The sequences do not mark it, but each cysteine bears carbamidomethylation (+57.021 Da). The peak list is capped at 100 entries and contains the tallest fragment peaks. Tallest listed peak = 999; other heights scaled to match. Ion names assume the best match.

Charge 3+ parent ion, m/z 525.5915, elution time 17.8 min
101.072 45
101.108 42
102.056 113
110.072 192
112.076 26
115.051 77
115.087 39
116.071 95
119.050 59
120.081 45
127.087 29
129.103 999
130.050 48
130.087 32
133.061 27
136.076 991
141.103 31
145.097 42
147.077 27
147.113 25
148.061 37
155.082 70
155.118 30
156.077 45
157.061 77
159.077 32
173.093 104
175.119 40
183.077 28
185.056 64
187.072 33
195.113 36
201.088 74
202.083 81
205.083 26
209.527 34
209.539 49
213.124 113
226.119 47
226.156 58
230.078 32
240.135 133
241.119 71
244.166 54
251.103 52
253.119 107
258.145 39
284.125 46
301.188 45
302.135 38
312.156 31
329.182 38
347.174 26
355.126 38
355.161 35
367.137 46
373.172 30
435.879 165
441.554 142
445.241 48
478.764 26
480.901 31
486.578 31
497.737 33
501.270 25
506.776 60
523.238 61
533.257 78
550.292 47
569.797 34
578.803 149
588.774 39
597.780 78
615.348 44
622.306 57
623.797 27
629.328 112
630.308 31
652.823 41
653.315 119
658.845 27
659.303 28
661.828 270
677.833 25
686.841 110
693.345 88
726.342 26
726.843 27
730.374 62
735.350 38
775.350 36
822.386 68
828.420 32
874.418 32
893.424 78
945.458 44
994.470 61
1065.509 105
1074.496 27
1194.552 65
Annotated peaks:
* 253.119 = y2 +YA
* 775.350 = y7
* 874.418 = y8 +V
* 945.458 = y9 +A
* 1074.496 = y10 +E
* 623.797 = y12^2 +TA
* 659.303 = y13^2 +A
* 258.145 = b2 +KE
* 329.182 = b3 +A
* 501.270 = b5 +TA
* 630.308 = b6 +E
* 478.764 = b9^2 +AVR
* 661.828 = b13^2
* 240.135 = b2-H2O
* 241.119 = b2-NH3
* 312.156 = b3-NH3
* 652.823 = b13-H2O^2
* 653.315 = b13-NH3^2
* 101.108 = a1
* 301.188 = a3
* 230.078 = internal GGD
* 284.125 = internal EAT-H2O
* 302.135 = internal EAT
* 367.137 = internal HGGD
* 373.172 = internal EATA
* 102.056 = imm. E
* 110.072 = imm. H
* 136.076 = imm. Y
Plausible peptides:
#1 KEATAEAVRHGGDYA (high)
Modifications: none | Elemental formula: C66H103N21O24 | Calculated mass: 1573.7485 Da | Precursor error: +2.7 ppm | Matched intensity: 35% | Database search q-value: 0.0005 | Precursor neutral mass: 1573.753 Da | Cleavage: one end was not made by the enzyme | Residues the ladder does not order: K1-E2, T4-A5, H10-D13, Y14-A15

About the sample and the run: Taxonomy: Macrostomum lignano. Conditions of this sample: strain: DV1; material: tail tissue; extract: deglycosylated. The digesting enzyme was Lys-N. MS2 spectra: HCD, acquired on Q Exactive.